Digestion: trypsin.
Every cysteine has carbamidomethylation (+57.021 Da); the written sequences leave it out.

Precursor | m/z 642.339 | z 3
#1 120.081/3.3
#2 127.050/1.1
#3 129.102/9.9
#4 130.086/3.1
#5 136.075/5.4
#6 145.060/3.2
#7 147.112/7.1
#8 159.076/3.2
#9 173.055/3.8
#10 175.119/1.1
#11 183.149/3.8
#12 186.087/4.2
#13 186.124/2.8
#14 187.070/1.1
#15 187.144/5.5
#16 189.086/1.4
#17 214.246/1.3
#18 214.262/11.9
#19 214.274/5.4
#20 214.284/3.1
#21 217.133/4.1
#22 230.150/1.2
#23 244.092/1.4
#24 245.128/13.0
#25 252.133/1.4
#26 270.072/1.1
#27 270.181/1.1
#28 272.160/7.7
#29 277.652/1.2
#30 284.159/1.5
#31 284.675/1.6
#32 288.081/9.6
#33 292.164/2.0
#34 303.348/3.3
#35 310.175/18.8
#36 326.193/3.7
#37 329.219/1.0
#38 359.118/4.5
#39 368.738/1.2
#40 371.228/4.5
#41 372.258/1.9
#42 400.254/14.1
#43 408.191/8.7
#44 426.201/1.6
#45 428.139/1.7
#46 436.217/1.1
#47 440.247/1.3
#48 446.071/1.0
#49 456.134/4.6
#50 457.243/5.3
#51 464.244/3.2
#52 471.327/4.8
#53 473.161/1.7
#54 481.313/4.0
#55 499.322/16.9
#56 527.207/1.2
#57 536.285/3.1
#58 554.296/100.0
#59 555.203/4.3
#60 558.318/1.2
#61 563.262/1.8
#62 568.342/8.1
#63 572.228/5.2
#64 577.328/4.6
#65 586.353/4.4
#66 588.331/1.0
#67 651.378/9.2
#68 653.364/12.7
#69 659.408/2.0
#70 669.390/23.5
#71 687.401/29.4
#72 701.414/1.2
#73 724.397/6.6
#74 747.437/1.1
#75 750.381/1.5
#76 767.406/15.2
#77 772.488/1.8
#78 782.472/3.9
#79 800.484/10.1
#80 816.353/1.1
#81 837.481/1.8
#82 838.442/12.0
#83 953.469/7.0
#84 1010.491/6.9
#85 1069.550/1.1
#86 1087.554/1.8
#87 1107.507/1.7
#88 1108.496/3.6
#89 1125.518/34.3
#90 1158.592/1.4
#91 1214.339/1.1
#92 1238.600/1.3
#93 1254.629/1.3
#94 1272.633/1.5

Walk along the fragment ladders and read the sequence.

Precursor m/z 642.339, charge 3+, neutral mass 1923.995 Da.

y series read C-terminus first; origin at water plus a proton (19.018):
y1 147.112: +128.094 = K
y2 310.175: +163.063 = Y
y3 457.243: +147.068 = F
y4 554.296: +97.053 = P
y5 653.364: +99.068 = V
y6 767.406: +114.042 = N
y7 838.442: +71.036 = A
y8 953.469: +115.027 = D
y9 1010.491: +57.022 = G
y10 1125.518: +115.027 = perhaps D
y11 1238.600: +113.082 = L/I
Difference between MH+ and the last y ion: 686.40 = residues left unassigned

Start at 1.007 (a proton) and follow the b series from the N-terminus:
b2 230.150: +229.143 = a gap, perhaps K + T
b4 400.254: +170.104 = a gap, perhaps A + V, or G + L/I
b5 499.322: +99.068 = V
b6 586.353: +87.031 = S
b7 687.401: +101.048 = T
b8 800.484: +113.083 = L/I
b ion 1087.554: +287.070 = residues left unassigned
b ion 1158.592: +71.038 = A
b ion 1272.633: +114.041 = N

Combined: [229.143 Da][170.104 Da]VSTL[115.027 Da]GDANVPFYK. These steps give only the mass of each gap. L is written for L/I.

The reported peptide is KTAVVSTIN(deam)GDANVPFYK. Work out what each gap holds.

Gap 229.143 -> KT (229.143)
Gap 170.104 -> AV (170.106)
Gap 115.027 -> N(deam) (115.027)
Peptide mass: 1923.994 Da (calculated).

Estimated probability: 99%
Peak annotations: 147.112 (y1); 310.175 (y2); 457.243 (y3); 554.296 (y4); 277.652 (y4++); 653.364 (y5); 767.406 (y6); 838.442 (y7); 953.469 (y8); 1010.491 (y9); 1125.518 (y10); 563.262 (y10++); 1238.600 (y11); 230.150 (b2); 400.254 (b4); 499.322 (b5); 586.353 (b6); 687.401 (b7); 800.484 (b8); 1087.554 (b11); 1158.592 (b12); 1272.633 (b13); 129.102 (y1-H2O); 130.086 (y1-NH3); 292.164 (y2-H2O); 536.285 (y4-H2O); 750.381 (y6-NH3); 1107.507 (y10-H2O); 1108.496 (y10-NH3); 284.159 (b3-NH3); 481.313 (b5-H2O); 568.342 (b6-H2O); 284.675 (b6-H2O++); 669.390 (b7-H2O); 782.472 (b8-H2O); 1069.550 (b11-H2O); 1254.629 (b13-H2O); 372.258 (a4); 471.327 (a5); 659.408 (a7); 772.488 (a8); 145.060 (N(deam)G-CO internal); 159.076 (DA-CO internal); 173.055 (N(deam)G internal); 186.087 (AN internal); 187.070 (DA internal); 189.086 (ST internal); 217.133 (PF-CO internal); 244.092 (GDA internal); 245.128 (PF internal); 270.181 (AVV internal); 272.160 (TAV internal); 288.081 (N(deam)GD internal); 359.118 (N(deam)GDA internal); 371.228 (TAVV internal); 408.191 (PFY internal); 120.081 (imm F); 136.075 (imm Y)